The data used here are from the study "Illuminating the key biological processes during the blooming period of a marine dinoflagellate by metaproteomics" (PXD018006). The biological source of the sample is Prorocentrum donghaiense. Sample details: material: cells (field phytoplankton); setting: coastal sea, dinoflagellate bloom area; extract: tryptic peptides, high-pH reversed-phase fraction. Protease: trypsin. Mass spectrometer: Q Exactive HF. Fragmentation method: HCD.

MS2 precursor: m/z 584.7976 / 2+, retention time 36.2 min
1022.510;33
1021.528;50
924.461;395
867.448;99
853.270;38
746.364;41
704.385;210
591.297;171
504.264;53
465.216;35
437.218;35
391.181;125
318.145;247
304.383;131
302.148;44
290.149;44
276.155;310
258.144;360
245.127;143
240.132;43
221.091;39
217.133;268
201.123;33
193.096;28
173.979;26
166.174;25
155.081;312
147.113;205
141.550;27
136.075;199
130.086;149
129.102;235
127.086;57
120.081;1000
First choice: FPGYLSLDEK
Reliability: very high
PTMs: none
Calculated mass: 1167.5812 Da
Precursor mass error: -0.5 ppm
Cleavages seen: 9 of 9
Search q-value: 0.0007
Stretches of unproven order: none
Peak labels:
120.081	immonium F
127.086	internal PG-CO
129.102	y1-H2O
130.086	y1-NH3
136.075	immonium Y
147.113	y1
155.081	internal PG
193.096	internal GY-CO
201.123	internal LS
217.133	a2
221.091	internal GY
245.127	b2
258.144	y2-H2O
276.155	y2
302.148	b3
318.145	internal PGY
391.181	y3
437.218	a4
465.216	b4
504.264	y4
591.297	y5
704.385	y6
867.448	y7
924.461	y8
1021.528	y9